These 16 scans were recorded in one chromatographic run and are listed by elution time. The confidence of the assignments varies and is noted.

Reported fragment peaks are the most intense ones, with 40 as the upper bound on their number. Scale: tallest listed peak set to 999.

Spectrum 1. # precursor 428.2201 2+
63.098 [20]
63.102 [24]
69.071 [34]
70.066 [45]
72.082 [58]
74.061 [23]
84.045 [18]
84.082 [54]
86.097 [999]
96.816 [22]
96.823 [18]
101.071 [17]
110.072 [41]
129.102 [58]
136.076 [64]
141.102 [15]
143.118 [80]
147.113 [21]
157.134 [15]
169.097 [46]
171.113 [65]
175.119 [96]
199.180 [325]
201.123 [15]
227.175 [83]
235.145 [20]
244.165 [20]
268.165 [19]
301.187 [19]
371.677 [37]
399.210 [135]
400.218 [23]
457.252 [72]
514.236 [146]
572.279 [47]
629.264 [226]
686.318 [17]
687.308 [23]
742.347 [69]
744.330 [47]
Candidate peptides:
* ILDN[Deamidated]SHR (0.99)
Modifications: deamidation on N4
Matched intensity: 68%
Residues whose order the peaks leave open: S5-H6
Annotation: imm L/I = 86.097, a2 = 199.180, y5 = 629.264, y4 = 514.236, y3 = 399.210, y1 = 175.119, b2 = 227.175, y6 = 742.347, imm H = 110.072, y6^2 = 371.677

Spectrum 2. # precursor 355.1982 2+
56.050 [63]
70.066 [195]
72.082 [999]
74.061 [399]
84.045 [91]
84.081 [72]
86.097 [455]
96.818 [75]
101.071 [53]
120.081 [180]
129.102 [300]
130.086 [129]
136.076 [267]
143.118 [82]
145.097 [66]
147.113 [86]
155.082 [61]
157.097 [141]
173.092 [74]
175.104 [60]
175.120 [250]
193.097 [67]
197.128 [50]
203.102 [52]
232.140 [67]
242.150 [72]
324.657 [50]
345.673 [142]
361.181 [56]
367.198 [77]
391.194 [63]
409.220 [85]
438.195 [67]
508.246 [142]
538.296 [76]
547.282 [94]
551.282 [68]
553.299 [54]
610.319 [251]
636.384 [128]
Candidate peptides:
* VGSVGYK (0.95)
Modifications: none
Matched intensity: 41%
Residues whose order the peaks leave open: S3-V4, G5-Y6
Annotation: imm V = 72.082, a2 = 129.102, imm Y = 136.076, y6 = 610.319, b2 = 157.097, y1-17 = 130.086, y1 = 147.113, y3 = 367.198, imm K-17 = 84.081, y5 = 553.299

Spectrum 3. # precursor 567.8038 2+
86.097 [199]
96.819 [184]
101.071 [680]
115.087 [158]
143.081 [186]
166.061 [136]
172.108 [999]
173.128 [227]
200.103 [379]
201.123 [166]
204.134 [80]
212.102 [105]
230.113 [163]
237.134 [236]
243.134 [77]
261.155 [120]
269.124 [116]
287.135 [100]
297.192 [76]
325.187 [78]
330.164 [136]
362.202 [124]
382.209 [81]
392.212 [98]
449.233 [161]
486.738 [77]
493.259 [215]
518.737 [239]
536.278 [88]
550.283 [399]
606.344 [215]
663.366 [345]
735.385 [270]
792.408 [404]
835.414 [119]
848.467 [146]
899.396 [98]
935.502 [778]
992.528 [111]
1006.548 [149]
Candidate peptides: unidentified

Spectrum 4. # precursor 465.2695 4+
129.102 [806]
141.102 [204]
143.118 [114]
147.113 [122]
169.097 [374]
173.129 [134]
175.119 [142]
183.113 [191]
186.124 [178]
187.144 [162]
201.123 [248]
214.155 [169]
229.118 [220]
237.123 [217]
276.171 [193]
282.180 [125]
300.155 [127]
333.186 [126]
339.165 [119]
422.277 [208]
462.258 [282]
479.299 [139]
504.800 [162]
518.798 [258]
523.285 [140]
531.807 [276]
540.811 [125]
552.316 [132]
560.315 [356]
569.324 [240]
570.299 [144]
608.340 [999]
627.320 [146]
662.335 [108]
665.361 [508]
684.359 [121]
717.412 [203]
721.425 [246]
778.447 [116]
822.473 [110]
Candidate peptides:
* K[Carbamidomethyl]GQAGQKPALTIGEFKK (0.25)
* KGQAGQK[Carbamidomethyl]PALTIGEFKK (0.25)
* [Carbamidomethyl]-KGQAGQKPALTIGEFKK (0.20)
Annotation under the best match: y5 = 608.340, y1-18 = 129.102, b11-18^2 = 560.315, b9^2 = 462.258, b10^2 = 518.798, y6 = 721.425, b11^2 = 569.324, y3 = 422.277, b6 = 627.320, IGE internal = 300.155, PAL internal = 282.180, y1 = 147.113, y7 = 822.473

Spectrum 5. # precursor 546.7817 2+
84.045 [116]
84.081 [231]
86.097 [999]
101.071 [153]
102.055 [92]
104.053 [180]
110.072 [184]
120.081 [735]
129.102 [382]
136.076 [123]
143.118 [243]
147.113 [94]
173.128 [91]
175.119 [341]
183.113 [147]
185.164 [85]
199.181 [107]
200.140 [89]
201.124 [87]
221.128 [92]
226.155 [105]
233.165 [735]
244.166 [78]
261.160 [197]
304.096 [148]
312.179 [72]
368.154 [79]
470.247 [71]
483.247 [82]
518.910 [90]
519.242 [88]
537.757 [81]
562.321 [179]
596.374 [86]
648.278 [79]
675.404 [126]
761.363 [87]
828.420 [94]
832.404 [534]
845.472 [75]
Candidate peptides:
* FIALDEQQ[Deamidated]K (0.65)
* FIALDEQ[Deamidated]QK (0.30)
Annotation under the best match: imm L/I = 86.097, imm F = 120.081, a2 = 233.165, y7 = 832.404, y1-18 = 129.102, imm K-17 = 84.081, b2 = 261.160, imm Q = 101.071, imm E-18 = 84.045, y1 = 147.113, imm E = 102.055, y6 = 761.363, y5 = 648.278

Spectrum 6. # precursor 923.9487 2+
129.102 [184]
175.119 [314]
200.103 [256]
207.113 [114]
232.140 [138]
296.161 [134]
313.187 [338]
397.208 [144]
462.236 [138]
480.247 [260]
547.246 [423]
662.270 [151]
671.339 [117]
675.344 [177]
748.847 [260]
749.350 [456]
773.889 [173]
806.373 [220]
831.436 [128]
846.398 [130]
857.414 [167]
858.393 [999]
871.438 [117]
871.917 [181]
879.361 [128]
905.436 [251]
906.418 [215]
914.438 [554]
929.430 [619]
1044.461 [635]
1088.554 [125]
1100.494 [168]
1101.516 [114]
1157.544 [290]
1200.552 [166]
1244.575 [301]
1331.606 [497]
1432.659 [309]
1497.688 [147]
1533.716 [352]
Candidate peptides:
* QALTTSSLDAPVN[Deamidated]GEEGR selected as M+1 (0.75)
Annotation: y8 = 858.393, y10 = 1044.461, y9 = 929.430, precursor-18^2 = 914.438, y13 = 1331.606, y5 = 547.246, y15 = 1533.716, b3 = 313.187, y1 = 175.119, y14 = 1432.659, y12 = 1244.575, y11 = 1157.544, b2 = 200.103, y6 = 662.270, b4-17 = 397.208, y2 = 232.140, b3-17 = 296.161, b7-18 = 671.339

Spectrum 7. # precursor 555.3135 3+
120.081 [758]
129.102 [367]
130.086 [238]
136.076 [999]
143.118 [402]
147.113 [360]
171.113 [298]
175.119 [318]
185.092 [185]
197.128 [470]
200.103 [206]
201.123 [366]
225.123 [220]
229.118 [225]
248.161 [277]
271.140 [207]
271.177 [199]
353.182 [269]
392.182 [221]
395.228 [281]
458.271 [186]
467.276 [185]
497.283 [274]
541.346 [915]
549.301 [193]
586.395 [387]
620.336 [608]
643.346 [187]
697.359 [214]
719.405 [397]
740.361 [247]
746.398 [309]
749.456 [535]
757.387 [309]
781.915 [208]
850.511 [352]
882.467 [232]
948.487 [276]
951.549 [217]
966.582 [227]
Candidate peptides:
* AQALQGQPSQLPVVAR selected as M+1 (0.65)
Annotation: y5 = 541.346, y1 = 175.119, y9 = 966.582, b7 = 697.359, b3 = 271.140, b2 = 200.103, y5^2 = 271.177, precursor-17^3 = 549.301

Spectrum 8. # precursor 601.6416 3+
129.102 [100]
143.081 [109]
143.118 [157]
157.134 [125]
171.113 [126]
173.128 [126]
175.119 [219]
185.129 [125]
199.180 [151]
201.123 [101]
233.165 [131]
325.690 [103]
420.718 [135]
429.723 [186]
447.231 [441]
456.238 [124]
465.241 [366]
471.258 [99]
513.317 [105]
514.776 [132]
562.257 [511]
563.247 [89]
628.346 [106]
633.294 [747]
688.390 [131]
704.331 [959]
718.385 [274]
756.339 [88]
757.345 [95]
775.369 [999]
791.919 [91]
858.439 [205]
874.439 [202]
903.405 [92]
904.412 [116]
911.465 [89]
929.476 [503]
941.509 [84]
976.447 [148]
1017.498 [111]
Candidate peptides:
* [Carbamidomethyl]-MKTPLTEAVAAADSQGR (0.30)
* MK[Carbamidomethyl]TPLTEAVAAADSQGR (0.25)
* M[Carbamidomethyl]KTPLTEAVAAADSQGR (0.15)
Annotation under the best match: y8 = 775.369, y7 = 704.331, y6 = 633.294, y5 = 562.257, b8 = 929.476, y4 = 447.231, b8^2 = 465.241, y1 = 175.119, b7 = 858.439, y9 = 874.439, b7^2 = 429.723, AV-28 internal = 143.118, b7-18^2 = 420.718, b9^2 = 514.776, AV internal = 171.113, b8-18^2 = 456.238, AA internal = 143.081, b5 = 628.346, b8-18 = 911.465

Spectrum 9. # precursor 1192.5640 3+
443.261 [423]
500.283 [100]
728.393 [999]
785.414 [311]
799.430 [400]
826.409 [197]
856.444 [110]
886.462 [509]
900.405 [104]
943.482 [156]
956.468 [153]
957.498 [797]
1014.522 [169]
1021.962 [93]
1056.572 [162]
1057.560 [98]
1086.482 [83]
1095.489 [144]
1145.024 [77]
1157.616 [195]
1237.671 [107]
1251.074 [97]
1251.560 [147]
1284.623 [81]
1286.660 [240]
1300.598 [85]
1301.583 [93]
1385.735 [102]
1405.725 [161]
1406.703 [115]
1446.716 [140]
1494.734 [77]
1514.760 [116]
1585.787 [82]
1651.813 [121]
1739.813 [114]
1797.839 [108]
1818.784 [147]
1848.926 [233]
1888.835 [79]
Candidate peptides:
* AADPK[Carboxymethyl]DTTVTDENTETAATAEVETVASAPTSPAQK (0.30)
Annotation: y7 = 728.393, y10 = 957.498, y9 = 886.462, y4 = 443.261, y8 = 799.430, y13 = 1286.660, y12 = 1157.616, y11 = 1056.572, b24-18^2 = 1251.560, b17 = 1818.784, y15 = 1514.760, y14 = 1385.735, y25-17^2 = 1251.074, b25-17^2 = 1301.583

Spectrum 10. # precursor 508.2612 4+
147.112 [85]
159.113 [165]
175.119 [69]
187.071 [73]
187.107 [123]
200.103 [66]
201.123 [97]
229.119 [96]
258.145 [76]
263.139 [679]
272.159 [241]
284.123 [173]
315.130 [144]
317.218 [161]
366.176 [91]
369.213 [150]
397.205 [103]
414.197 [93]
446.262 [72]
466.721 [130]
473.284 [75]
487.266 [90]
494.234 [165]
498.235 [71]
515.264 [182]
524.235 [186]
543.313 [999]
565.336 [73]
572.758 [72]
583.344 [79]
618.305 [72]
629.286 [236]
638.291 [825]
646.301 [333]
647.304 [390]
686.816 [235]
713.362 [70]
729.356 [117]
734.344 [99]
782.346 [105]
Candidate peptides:
* LDHGAPGFHLDDPLPEGLK selected as M+2 (0.99)
Modifications: none
Matched intensity: 54%
Residues whose order the peaks leave open: L1-D2, G4-A5, P6-H9, L10-D12, G17-L18
Annotation: y5 = 543.313, b12^2 = 638.291, y5^2 = 272.159, b12-18^2 = 629.286, b13^2 = 686.816, PEG internal = 284.123, b5 = 494.234, y3^2 = 159.113, y3 = 317.218, b9^2 = 466.721, LPEG internal = 397.205, a2 = 201.123, b2 = 229.119, b3 = 366.176, y1 = 147.112, EG internal = 187.071, y4 = 446.262

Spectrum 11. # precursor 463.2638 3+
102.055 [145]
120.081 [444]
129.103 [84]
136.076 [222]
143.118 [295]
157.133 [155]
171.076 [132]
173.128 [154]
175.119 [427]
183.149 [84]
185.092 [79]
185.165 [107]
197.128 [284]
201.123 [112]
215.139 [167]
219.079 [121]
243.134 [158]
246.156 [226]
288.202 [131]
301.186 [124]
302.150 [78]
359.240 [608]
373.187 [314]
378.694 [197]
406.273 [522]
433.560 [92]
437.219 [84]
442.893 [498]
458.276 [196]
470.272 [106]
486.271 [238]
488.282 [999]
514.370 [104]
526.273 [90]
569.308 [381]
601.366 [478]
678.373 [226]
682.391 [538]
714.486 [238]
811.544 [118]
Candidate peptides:
* [Carbamidomethyl]-LMAPFGILEIAR (0.65)
* LM[Carbamidomethyl]APFGILEIAR (0.05)
Annotation under the best match: y4 = 488.282, y3 = 359.240, y5 = 601.366, imm F = 120.081, y1 = 175.119, b3 = 373.187, a1 = 143.118, y2 = 246.156, LE-28 internal = 215.139, LE internal = 243.134, imm E = 102.055, y5^2 = 301.186, y4-18 = 470.272, b2 = 302.150

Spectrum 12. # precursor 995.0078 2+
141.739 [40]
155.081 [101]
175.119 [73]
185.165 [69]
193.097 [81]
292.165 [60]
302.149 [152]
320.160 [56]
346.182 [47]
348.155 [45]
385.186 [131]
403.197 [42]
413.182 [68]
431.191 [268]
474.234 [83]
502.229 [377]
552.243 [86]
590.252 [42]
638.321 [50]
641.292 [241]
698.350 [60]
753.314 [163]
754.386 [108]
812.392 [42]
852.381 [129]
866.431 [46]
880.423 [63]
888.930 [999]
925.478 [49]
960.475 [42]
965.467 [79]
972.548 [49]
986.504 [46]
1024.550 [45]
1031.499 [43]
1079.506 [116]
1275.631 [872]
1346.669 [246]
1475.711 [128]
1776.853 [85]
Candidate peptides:
* LVPGFEAPVNLVYS[Formyl]EGNR (0.85)
Modifications: formylation on S14
Matched intensity: 75%
Residues whose order the peaks leave open: L1-V2, P3-F5, P8-V9, S14-E15, G16-N17
Annotation: y16^2 = 888.930, y11 = 1275.631, PGFEA internal = 502.229, PGFE internal = 431.191, y12 = 1346.669, y6 = 753.314, PGF internal = 302.149, y7 = 852.381, y13 = 1475.711, y9 = 1079.506, PG internal = 155.081, y16 = 1776.853, y8 = 965.467, y1 = 175.119, a2 = 185.165, y16-17^2 = 880.423, y11^2 = 638.321, y3 = 346.182, FEA internal = 348.155, b10 = 1024.550, y5 = 590.252

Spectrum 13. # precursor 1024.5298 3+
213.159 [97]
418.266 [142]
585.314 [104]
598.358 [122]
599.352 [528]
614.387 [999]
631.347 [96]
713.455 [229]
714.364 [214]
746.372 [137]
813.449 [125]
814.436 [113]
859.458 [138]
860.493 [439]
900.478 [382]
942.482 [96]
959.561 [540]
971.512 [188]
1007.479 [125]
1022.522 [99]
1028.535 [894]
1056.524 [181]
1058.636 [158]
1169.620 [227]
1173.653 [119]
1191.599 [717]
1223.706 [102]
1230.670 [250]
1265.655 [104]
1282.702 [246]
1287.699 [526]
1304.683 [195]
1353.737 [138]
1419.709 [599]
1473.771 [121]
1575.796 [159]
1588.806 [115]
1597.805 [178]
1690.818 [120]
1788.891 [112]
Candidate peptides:
* VKQELSEQNLLAEDWGGDVVM[Oxidation]VPVSAIK selected as M+1 (0.99)
Modifications: oxidation on M21
Matched intensity: 60%
Residues whose order the peaks leave open: V1-L5, S6-E7, P23-V24, S25-K28
Annotation: y6 = 614.387, a9 = 1028.535, y9 = 959.561, y13 = 1287.699, y8 = 860.493, y12 = 1230.670, b11 = 1282.702, y7 = 713.455, b10 = 1169.620, b9 = 1056.524, b14 = 1597.805, y10 = 1058.636, y4 = 418.266, b12 = 1353.737, b5 = 598.358, y14 = 1473.771, y11 = 1173.653, y15 = 1588.806, b7 = 814.436, y17 = 1788.891, b10^2 = 585.314, y13-64 = 1223.706, b8 = 942.482

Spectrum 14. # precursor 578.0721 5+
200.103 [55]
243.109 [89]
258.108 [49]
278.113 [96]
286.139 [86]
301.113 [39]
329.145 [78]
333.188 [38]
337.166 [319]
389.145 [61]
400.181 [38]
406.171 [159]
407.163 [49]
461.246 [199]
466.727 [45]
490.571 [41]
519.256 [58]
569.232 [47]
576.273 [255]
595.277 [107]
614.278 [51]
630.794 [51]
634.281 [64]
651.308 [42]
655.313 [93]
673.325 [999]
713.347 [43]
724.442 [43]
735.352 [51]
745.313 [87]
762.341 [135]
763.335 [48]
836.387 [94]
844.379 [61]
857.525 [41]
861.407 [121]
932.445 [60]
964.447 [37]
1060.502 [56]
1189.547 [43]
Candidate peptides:
* LAGNYDQVAQEAVDAVYNQYPN[Deamidated]GATGR selected as M+1 (0.90)
Modifications: deamidation on N22
Matched intensity: 83%
Residues whose order the peaks leave open: L1-Y5, A12-N18, G23-A24, T25-R27
Annotation: y7 = 673.325, y7^2 = 337.166, y6 = 576.273, y5 = 461.246, YNQ internal = 406.171, b7 = 762.341, b8 = 861.407, NY internal = 278.113, y8 = 836.387, y7-18 = 655.313, NQ internal = 243.109, b7-17 = 745.313, AVD internal = 286.139, AQE internal = 329.145, b6 = 634.281, b8-17 = 844.379, b9 = 932.445, b5 = 519.256, b10 = 1060.502, AQ internal = 200.103, QE internal = 258.108, YNQY internal = 569.232, b11 = 1189.547, y3 = 333.188, AQEA internal = 400.181, y9 = 964.447

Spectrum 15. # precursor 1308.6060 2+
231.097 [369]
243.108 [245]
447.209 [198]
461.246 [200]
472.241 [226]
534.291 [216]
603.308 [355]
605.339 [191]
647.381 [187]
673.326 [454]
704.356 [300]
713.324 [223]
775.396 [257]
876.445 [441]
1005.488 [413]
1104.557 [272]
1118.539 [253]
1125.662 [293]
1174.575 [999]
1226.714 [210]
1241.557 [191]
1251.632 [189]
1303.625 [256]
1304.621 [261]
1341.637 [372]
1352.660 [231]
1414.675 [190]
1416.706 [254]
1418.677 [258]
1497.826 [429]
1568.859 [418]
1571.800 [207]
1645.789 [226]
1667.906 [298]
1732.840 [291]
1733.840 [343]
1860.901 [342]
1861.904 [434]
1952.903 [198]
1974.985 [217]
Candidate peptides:
* TMC[Carbamidomethyl]TFLGASTQ[Deamidated]LEPEDLDLSMVR selected as M+1 (0.60)
* TMC[Carbamidomethyl]TFLGASTQLEPEDLDLSMVR selected as M+2 (0.25)
Annotation under the best match: y10 = 1174.575, y17 = 1861.904, y15 = 1733.840, y11 isotope = 1304.621, y11 = 1303.625, y12 = 1416.706, y18 = 1974.985, y5 = 605.339

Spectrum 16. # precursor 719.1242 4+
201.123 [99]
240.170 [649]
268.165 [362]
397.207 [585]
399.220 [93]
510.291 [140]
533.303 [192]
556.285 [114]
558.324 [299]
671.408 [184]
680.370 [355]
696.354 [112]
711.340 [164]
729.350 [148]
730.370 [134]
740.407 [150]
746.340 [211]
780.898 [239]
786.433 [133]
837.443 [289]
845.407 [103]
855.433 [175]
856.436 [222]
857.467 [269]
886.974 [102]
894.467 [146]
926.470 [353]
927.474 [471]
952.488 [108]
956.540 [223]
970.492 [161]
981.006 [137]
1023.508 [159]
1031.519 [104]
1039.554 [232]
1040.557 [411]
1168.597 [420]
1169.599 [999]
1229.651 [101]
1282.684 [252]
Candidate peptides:
* SGLQNAASIAGMVLTTEC[Carbamidomethyl]IVADLPEK[Carbamidomethyl]K (0.45)
* SGLQNAASIAGMVLTTEC[Carbamidomethyl]IVADLPE[Carbamidomethyl]KK (0.20)
Annotation under the best match: ADLP internal = 397.207, y4 = 558.324, y14^2 = 837.443, y7 = 857.467, y13^2 = 780.898, y8 = 956.540, y5 = 671.408, b8-18 = 711.340, b11 = 970.492, b8 = 729.350, y17^2 = 981.006, y12^2 = 730.370, y6 = 786.433, y16^2 = 952.488, y15^2 = 886.974, y10 = 1229.651, IVAD internal = 399.220

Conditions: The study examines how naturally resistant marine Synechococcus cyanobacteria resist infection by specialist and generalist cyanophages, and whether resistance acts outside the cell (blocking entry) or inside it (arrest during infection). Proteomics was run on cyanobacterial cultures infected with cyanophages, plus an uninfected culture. Recorded for this sample: organism: Synechococcus; treatment: uninfected. The proteins underwent trypsin digestion. Instrument: Q Exactive; fragmentation: HCD.